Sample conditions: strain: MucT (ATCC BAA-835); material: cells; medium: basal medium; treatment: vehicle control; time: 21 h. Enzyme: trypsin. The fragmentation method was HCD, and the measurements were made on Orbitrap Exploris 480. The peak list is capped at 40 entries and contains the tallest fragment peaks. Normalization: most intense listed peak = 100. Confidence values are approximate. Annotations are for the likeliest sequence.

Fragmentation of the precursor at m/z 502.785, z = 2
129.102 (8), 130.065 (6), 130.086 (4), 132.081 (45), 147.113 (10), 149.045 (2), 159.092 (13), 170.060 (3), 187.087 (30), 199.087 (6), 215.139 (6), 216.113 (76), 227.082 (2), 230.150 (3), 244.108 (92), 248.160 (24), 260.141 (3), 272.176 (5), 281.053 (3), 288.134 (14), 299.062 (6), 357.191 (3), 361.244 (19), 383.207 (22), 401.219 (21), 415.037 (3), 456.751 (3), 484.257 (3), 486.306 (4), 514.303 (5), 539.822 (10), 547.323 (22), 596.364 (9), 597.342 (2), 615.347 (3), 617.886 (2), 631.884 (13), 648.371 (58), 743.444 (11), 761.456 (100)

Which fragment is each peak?
147.11 = y1; 248.16 = y2; 361.24 = y3; 547.32 = y4; 648.37 = y5; 761.46 = y6; 244.11 = b2; 357.19 = b3; 129.10 = y1-H2O; 130.09 = y1-NH3; 230.15 = y2-H2O; 743.44 = y6-H2O; 216.11 = a2; 215.14 = int. LT; 260.14 = int. TW-CO; 288.13 = int. TW; 383.21 = int. WLT-H2O; 401.22 = int. WLT; 514.30 = int. LTWI; 159.09 = imm(W)

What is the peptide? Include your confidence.
GWLTWITK
Estimated confidence: 99%